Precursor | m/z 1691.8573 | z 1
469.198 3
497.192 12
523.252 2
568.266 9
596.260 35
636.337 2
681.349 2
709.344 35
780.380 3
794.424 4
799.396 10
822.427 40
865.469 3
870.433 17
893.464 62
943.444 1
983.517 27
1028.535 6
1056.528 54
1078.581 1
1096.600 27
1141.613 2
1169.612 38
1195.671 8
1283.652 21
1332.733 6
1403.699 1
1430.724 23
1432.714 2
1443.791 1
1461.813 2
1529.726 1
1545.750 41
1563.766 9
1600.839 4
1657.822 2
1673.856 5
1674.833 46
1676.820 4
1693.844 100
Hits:
1. AC(cam)QHVILAYLNFDK, 0.99
Intensity explained: 80%
Backbone bonds with an ion: 11 of 13
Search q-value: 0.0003
Organism: Nematostella vectensis
Precursor neutral mass: 1690.850 Da
Peak assignments:
a4	469.198
b4	497.192
y4	523.252
a5	568.266
b5	596.260
y5	636.337
a6	681.349
b6	709.344
y6	799.396
b7	822.427
a8	865.469
y7	870.433
b8	893.464
y8	983.517
a9	1028.535
b9	1056.528
y9	1096.600
a10	1141.613
b10	1169.612
y10	1195.671
b11	1283.652
y11	1332.733
b12	1430.724
b13	1545.750
p-H2O	1673.856
p-NH3	1674.833

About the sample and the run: This one is from Nematostella vectensis. The digestion used trypsin. MS used: Q Exactive. Fragments with a clear isotope pattern were recalculated as singly charged ions.